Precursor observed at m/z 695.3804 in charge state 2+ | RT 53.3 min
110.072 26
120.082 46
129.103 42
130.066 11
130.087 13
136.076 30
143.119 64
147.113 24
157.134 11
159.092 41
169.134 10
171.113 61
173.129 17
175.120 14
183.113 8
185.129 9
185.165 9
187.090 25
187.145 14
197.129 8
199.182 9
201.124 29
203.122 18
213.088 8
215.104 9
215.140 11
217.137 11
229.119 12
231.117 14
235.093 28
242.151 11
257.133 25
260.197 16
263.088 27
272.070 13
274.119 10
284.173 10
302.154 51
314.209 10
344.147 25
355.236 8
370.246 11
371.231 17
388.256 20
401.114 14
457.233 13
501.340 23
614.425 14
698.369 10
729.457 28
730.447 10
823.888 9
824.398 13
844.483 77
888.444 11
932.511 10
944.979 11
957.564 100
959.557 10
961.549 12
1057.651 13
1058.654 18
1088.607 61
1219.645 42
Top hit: AVMMLDDLLQLK (prob. 99%)
Modified residues: none; Monoisotopic mass: 1388.7407 Da; Error: +4.0 ppm; Share of listed intensity explained: 61%; Protein: T-complex protein 1 subunit eta (CCT7, Q99832); Location: 182-193; Measured neutral mass: 1388.746 Da; Residues the ladder does not order: A1-V2
Fragment annotation:
110.072 26 ?
120.082 46 ?
129.103 42 y1-H2O
130.066 11 ?
130.087 13 y1-NH3
136.076 30 ?
143.119 64 a2
147.113 24 y1
157.134 11 ?
159.092 41 ?
169.134 10 ?
171.113 61 b2
173.129 17 ?
175.120 14 ?
183.113 8 ?
185.129 9 ?
185.165 9 ?
187.090 25 ?
187.145 14 ?
197.129 8 ?
199.182 9 ?
201.124 29 internal-LD-CO
203.122 18 internal-VM-CO
213.088 8 ?
215.104 9 ?
215.140 11 ?
217.137 11 ?
229.119 12 internal-LD
231.117 14 internal-VM
235.093 28 internal-MM-CO
242.151 11 internal-LQ
257.133 25 ?
260.197 16 y2
263.088 27 internal-MM
272.070 13 ?
274.119 10 ?
284.173 10 ?
302.154 51 b3
314.209 10 ?
344.147 25 internal-LDD
355.236 8 internal-LLQ
370.246 11 y3-H2O
371.231 17 y3-NH3
388.256 20 y3
401.114 14 ?
457.233 13 internal-LDDL
501.340 23 y4
614.425 14 y5
698.369 10 ?
729.457 28 y6
730.447 10 ?
823.888 9 ?
824.398 13 ?
844.483 77 y7
888.444 11 ?
932.511 10 ?
944.979 11 ?
957.564 100 y8
959.557 10 ?
961.549 12 ?
1057.651 13 ?
1058.654 18 ?
1088.607 61 y9
1219.645 42 y10

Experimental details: The sample under study is from Homo sapiens. MS/MS fragmentation: HCD.